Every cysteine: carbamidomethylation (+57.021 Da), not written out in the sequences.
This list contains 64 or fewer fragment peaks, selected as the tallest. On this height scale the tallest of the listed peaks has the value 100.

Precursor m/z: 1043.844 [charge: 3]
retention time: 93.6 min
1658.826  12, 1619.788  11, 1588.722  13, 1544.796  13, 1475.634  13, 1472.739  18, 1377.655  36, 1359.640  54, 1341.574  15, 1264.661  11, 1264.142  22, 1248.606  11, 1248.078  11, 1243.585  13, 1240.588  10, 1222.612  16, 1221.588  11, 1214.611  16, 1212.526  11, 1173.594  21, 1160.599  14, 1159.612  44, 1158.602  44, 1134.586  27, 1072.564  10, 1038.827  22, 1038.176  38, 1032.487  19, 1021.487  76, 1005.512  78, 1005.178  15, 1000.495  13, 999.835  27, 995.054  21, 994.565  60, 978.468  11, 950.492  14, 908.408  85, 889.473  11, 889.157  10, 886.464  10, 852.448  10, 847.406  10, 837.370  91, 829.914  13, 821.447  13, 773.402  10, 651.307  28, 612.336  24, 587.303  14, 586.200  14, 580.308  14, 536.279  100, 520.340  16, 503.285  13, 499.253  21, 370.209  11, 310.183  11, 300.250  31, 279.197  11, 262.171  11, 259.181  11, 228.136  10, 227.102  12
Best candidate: QGS[Phospho]LHVGDEILEINGTNVTNHSVDQLQK[Label:2H(4)] (90%)
Modifications: phosphorylation on S3 and a SILAC label on K28
Chemical formula: C128H206[2H]4N39O50P
Monoisotopic mass: 3128.5077 Da
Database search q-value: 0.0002
Stretches of unproven order: Q1-G2, S3-H5, G7-E12, G15-V18, N20-V23, Q25-L26, Q27-K28
Peak annotations:
1658.826  12 [y15], 1619.788  11 [?], 1588.722  13 [?], 1544.796  13 [y14], 1475.634  13 [?], 1472.739  18 [y26^2], 1377.655  36 [?], 1359.640  54 [?], 1341.574  15 [b12-NH3], 1264.661  11 [?], 1264.142  22 [y23^2], 1248.606  11 [?], 1248.078  11 [b23^2], 1243.585  13 [?], 1240.588  10 [?], 1222.612  16 [?], 1221.588  11 [?], 1214.611  16 [y22^2], 1212.526  11 [b11-NH3], 1173.594  21 [y10], 1160.599  14 [?], 1159.612  44 [?], 1158.602  44 [?], 1134.586  27 [?], 1072.564  10 [y9], 1038.827  22 [?], 1038.176  38 [parent-NH3^3], 1032.487  19 [?], 1021.487  76 [?], 1005.512  78 [?], 1005.178  15 [?], 1000.495  13 [?], 999.835  27 [?], 995.054  21 [?], 994.565  60 [?], 978.468  11 [?], 950.492  14 [?], 908.408  85 [?], 889.473  11 [?], 889.157  10 [?], 886.464  10 [y16^2], 852.448  10 [?], 847.406  10 [?], 837.370  91 [?], 829.914  13 [y15^2], 821.447  13 [?], 773.402  10 [?], 651.307  28 [?], 612.336  24 [?], 587.303  14 [y10^2], 586.200  14 [b5-NH3], 580.308  14 [?], 536.279  100 [?], 520.340  16 [y4], 503.285  13 [?], 499.253  21 [?], 370.209  11 [?], 310.183  11 [?], 300.250  31 [?], 279.197  11 [y2], 262.171  11 [y2-NH3], 259.181  11 [?], 228.136  10 [?], 227.102  12 [?]

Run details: Species sampled: Homo sapiens. Sample conditions: strain: Jurkat (CD22BBz CAR clone) co-incubated with NALM6; material: cells; time: 15 min co-incubation; extract: phosphopeptides (TiO2 and Fe-NTA enrichment); fraction: high pH fraction 5. Digestion enzyme: trypsin. Peptides were fragmented with HCD and the spectra were recorded on Q Exactive HF-X.